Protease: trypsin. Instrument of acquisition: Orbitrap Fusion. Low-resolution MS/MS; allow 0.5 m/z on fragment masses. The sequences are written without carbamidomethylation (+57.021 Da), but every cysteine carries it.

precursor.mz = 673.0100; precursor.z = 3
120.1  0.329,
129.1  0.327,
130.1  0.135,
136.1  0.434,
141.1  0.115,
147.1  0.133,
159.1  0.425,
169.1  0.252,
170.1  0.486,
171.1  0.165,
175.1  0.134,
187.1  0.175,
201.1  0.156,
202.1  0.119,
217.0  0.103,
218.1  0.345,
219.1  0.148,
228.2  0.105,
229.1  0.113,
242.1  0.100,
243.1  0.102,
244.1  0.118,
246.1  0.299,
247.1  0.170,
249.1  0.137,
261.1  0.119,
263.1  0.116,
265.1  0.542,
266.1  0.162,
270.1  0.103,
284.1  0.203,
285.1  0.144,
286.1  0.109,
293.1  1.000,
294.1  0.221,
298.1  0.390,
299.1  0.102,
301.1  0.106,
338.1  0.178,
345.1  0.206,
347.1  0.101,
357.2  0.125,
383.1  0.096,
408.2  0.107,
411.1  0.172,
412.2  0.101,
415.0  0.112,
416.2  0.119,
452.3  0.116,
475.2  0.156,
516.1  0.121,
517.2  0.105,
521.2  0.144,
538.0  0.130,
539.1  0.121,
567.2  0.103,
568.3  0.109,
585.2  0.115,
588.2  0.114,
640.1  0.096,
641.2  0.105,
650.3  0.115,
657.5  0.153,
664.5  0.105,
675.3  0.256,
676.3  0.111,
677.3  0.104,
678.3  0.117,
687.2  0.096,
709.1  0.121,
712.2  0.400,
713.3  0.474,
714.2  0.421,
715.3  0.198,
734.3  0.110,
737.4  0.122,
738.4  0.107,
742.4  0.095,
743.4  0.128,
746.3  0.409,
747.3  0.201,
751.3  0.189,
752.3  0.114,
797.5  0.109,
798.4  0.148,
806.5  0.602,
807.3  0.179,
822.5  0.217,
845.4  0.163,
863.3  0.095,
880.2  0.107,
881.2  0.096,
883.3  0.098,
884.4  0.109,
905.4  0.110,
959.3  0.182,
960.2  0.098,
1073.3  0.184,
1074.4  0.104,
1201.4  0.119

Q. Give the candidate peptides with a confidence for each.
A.
* YEIPAEIQNNVASLHYR [0.99]

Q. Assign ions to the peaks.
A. immonium Y at 136.1, y1 at 175.1, a2 at 265.1, b2 at 293.1, y2 at 338.1, y3 at 475.2, y4 at 588.2, y5 at 675.3, y5 13C at 676.3, y6 at 746.3, y6 13C at 747.3, y14++ at 806.5, y7 at 845.4, y8 at 959.3, y8 13C at 960.2, y10 at 1201.4